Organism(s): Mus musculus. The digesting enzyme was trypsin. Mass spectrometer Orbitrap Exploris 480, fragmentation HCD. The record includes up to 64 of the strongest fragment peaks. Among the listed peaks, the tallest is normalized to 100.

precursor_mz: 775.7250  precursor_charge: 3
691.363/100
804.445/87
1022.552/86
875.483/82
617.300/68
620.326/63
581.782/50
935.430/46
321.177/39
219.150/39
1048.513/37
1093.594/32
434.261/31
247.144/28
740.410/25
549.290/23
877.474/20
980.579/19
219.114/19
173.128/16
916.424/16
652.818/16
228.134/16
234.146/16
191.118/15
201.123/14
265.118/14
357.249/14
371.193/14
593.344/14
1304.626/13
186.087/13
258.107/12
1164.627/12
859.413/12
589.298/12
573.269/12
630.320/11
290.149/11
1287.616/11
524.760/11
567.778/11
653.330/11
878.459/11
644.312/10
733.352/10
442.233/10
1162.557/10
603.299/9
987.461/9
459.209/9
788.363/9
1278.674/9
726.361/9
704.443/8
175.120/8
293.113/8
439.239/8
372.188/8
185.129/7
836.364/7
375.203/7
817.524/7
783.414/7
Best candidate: EYMSHLLEQGFLHFFVTAR
Reliability: 50%
Also possible: anything else, 50%
Assignments:
y1: 175.120
y5: 593.344
y6: 740.410
y7: 877.474
y7^2: 439.239
b2: 293.113
a2: 265.118